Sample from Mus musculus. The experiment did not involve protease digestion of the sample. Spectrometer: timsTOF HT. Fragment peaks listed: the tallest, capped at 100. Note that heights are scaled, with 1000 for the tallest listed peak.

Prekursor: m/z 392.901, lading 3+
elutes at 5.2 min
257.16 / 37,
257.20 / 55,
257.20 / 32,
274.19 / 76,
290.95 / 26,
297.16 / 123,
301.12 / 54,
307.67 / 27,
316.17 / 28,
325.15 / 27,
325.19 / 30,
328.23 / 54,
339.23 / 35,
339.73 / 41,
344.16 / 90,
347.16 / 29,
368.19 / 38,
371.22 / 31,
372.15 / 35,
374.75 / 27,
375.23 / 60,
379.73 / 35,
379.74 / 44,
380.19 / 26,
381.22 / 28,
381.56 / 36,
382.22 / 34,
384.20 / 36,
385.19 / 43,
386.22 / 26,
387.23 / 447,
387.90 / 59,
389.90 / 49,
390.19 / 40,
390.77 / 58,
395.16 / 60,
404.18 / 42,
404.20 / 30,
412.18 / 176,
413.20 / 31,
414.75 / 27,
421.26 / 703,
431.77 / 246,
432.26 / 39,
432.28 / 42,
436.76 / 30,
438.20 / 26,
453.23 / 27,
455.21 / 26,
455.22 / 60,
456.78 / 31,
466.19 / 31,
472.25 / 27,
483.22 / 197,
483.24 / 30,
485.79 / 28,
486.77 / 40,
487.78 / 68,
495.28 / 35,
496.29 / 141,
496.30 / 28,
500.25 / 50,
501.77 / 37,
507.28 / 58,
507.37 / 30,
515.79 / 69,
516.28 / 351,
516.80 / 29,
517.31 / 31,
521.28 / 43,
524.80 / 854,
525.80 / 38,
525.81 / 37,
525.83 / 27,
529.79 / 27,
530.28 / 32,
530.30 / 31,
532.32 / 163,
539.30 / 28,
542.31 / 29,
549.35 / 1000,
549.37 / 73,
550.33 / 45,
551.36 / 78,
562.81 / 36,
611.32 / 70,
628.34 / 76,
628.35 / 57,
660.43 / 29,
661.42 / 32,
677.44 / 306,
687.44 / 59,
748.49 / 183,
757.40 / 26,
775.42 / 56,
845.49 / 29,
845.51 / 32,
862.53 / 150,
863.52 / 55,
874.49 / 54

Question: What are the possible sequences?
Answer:
#1 KGENAKKFVR, probability 99%

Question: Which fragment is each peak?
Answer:
274.19 → y2
421.26 → y3
549.35 → y4
677.44 → y5
339.23 → y5++
748.49 → y6
374.75 → y6++
862.53 → y7
431.77 → y7++
496.29 → y8++
524.80 → y9++
500.25 → b5
628.34 → b6
257.16 → y2-NH3
532.32 → y4-NH3
660.43 → y5-NH3
487.78 → y8-NH3++
515.79 → y9-H2O++
516.28 → y9-NH3++
297.16 → b3-H2O
412.18 → b4-NH3
483.22 → b5-NH3
611.32 → b6-NH3
472.25 → a5
387.23 → precursor-NH3+++
257.20 → internal KK
301.12 → internal GEN
328.23 → internal AKK
372.15 → internal GENA

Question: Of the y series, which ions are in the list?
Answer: y2, y3, y4, y5, y6, y7, y8 and y9.